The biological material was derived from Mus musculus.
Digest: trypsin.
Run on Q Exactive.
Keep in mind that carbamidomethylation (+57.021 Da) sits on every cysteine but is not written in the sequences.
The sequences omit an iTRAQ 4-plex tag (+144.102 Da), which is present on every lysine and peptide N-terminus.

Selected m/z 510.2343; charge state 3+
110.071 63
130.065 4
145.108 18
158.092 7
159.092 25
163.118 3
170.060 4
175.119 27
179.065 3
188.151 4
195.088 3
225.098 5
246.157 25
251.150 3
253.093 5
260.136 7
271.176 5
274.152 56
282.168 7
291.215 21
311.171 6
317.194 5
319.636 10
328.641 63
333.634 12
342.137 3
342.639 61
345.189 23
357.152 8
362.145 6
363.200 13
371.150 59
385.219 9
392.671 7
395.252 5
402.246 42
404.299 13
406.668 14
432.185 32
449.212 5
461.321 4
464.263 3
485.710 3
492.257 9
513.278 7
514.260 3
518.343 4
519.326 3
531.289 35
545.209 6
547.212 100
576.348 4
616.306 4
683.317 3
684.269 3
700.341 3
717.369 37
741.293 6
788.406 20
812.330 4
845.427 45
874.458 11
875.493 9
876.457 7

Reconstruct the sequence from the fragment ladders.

For the precursor at m/z 510.2343 in charge state 3+, the neutral mass is 1527.681 Da.

y series read C-terminus first; origin at water plus a proton (19.018):
y1 175.119: +156.101 = R
y(n) 402.246: +227.127 = possibly A + R, or L/I + N, or Q + V
y(n) 531.289: +129.043 = E
y(n) 717.369: +186.080 = W
y(n) 788.406: +71.037 = A
y(n) 845.427: +57.021 = G
From the last y ion to the intact peptide (MH+): 683.26 = residues not identified by this step

b ladder, read from the N-terminal end, beginning with a proton (1.007):
b1 260.136: +259.129 = D with the terminal +144.10
b3 432.185: +172.049 = possibly D + G
b4 547.212: +115.027 = D
b5 684.269: +137.057 = H
b6 741.293: +57.024 = G
b7 812.330: +71.037 = A

Partial sequence: D<172.049>DHGAWE<227.127>R.

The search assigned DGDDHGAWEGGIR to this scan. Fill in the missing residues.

GD accounts for the 172.049 gap (calc. 172.048).
GGI accounts for the 227.127 gap (calc. 227.127).
Calculated mass 1527.682 Da; observed 1527.681 Da.

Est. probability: 99%
Identified fragments: 547.21 [b4], 110.07 [H immonium], 342.64 [b5 2+], 371.15 [b6 2+], 845.43 [y8], 402.25 [y4], 717.37 [y6], 531.29 [y5], 432.19 [b3], 175.12 [y1], 159.09 [W immonium], 788.41 [y7], 145.11 [intact tag], 406.67 [b7 2+], 333.63 [b5-H2O 2+], 385.22 [y4-NH3], 158.09 [y1-NH3], 260.14 [b1], 513.28 [y5-H2O], 741.29 [b6], 362.15 [b6-H2O 2+], 253.09 [internal DH], 271.18 [y2-NH3], 225.10 [internal DH-CO], 812.33 [b7], 195.09 [internal HG], 700.34 [y6-NH3], 514.26 [y5-NH3], 684.27 [b5]